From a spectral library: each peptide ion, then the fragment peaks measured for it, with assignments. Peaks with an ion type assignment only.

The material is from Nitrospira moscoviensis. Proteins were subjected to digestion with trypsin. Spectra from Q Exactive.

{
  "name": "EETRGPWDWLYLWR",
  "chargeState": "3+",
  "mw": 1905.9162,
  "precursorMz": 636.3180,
  "ms2": [[136.076,370,"immonium Y"],[155.081,53,"int(GP)"],[158.093,88,"y1-NH3"],[159.092,999,"immonium W"],[175.119,491,"y1"],[231.098,87,"a2"],[249.160,93,"int(LY-CO)"],[272.176,94,"int(WL-CO)"],[277.155,121,"int(LY)"],[300.173,50,"int(WL)"],[344.171,145,"y2-NH3"],[361.199,160,"y2"],[457.254,68,"y3-NH3"],[474.285,283,"y3"],[498.232,84,"b4-H2O"],[516.242,58,"b4"],[555.256,128,"b5-H2O"],[750.435,326,"y5"],[838.397,49,"b7-H2O"],[936.513,126,"y6"],[953.410,328,"b8-H2O"],[971.421,369,"b8"],[1157.502,60,"b9"]]
}
How sure: probable, 90%

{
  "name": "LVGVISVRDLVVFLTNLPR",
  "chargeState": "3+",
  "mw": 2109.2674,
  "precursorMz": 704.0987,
  "ms2": [[158.093,41,"y1-NH3"],[175.120,179,"y1"],[185.165,999,"a2"],[201.124,74,"int(IS)"],[213.160,365,"b2"],[219.150,58,"int(VF-CO)"],[228.135,43,"int(NL)"],[229.120,46,"int(DL)"],[247.145,44,"int(VF)"],[255.146,240,"y2-NH3"],[270.181,254,"b3"],[272.173,187,"y2"],[341.255,116,"a4"],[369.252,42,"b4"],[385.256,72,"y3"],[499.299,137,"y4"],[600.348,373,"y5"],[713.433,257,"y6"],[814.979,103,"y14^2+"],[860.497,350,"y7"],[871.524,245,"y15^2+"],[921.062,39,"y16^2+"],[939.562,179,"b9"],[949.566,527,"y17^2+"],[959.567,192,"y8"],[1052.649,94,"b10"],[1058.636,45,"y9"],[1151.711,139,"b11"],[1171.726,43,"y10"],[1250.788,84,"b12"],[1397.864,41,"b13"]]
}
How sure: confident, 99%

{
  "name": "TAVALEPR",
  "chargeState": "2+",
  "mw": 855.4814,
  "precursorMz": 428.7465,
  "ms2": [[70.066,780,"immonium P"],[72.081,999,"immonium V"],[74.060,176,"a1"],[84.045,35,"immonium E-H2O"],[86.097,178,"immonium L/I"],[112.087,24,"immonium R-NH3"],[145.096,841,"a2"],[155.081,40,"b2-H2O"],[158.092,34,"y1-NH3"],[173.091,737,"b2"],[175.118,129,"y1"],[185.128,32,"int(AL)"],[242.149,44,"int(AVA)"],[255.144,202,"y2-NH3"],[272.171,715,"y2"],[401.210,59,"y3"],[514.296,233,"y4"],[684.401,274,"y6"],[755.439,27,"y7"]]
}
How sure: confident, 99%

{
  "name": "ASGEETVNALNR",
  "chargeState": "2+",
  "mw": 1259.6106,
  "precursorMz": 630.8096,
  "ms2": [[102.055,244,"immonium E"],[112.087,72,"immonium R-NH3"],[131.081,288,"a2"],[141.065,166,"b2-H2O"],[145.060,125,"int(SG)"],[159.076,503,"b2"],[175.118,328,"y1"],[187.070,526,"int(GE)"],[198.087,465,"b3-H2O"],[213.087,77,"int(ET-H2O)"],[214.117,69,"int(VN)"],[216.097,69,"b3"],[231.097,82,"int(ET)"],[259.091,110,"int(EE)"],[272.135,95,"y2-NH3"],[274.100,314,"int(SGE)"],[289.161,235,"y2"],[316.111,87,"int(GEE)"],[317.143,127,"a4"],[345.138,159,"b4"],[402.244,163,"y3"],[403.142,79,"int(SGEE)"],[473.282,305,"y4"],[570.293,62,"y5-NH3"],[587.323,999,"y5"],[686.387,531,"y6"],[787.438,880,"y7"],[916.483,707,"y8"]]
}
How sure: confident, 99%

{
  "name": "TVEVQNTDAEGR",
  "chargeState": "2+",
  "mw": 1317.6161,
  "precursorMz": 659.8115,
  "ms2": [[101.071,96,"immonium Q"],[102.055,26,"immonium E"],[158.093,12,"y1-NH3"],[173.127,999,"a2"],[175.117,60,"y1"],[183.111,98,"b2-H2O"],[201.122,644,"b2"],[211.107,46,"int(VE-H2O)"],[228.132,34,"int(VQ)"],[229.117,70,"int(VE)"],[232.139,171,"y2"],[243.108,10,"int(QN)"],[312.154,23,"b3-H2O"],[330.164,310,"b3"],[339.163,33,"int(EVQ-H2O)"],[357.175,20,"int(EVQ)"],[361.181,39,"y3"],[401.236,16,"a4"],[415.188,18,"y4-NH3"],[429.229,23,"b4"],[432.217,200,"y4"],[436.693,47,"y8-H2O^2+"],[445.697,12,"y8^2+"],[547.243,71,"y5"],[630.277,17,"y6-H2O"],[648.291,118,"y6"],[744.319,21,"y7-H2O"],[745.312,48,"y7-NH3"],[762.333,230,"y7"],[873.365,109,"y8-NH3"],[890.391,232,"y8"],[989.459,183,"y9"],[1100.493,48,"y10-H2O"],[1101.465,35,"y10-NH3"],[1118.498,202,"y10"]]
}
How sure: confident, 99%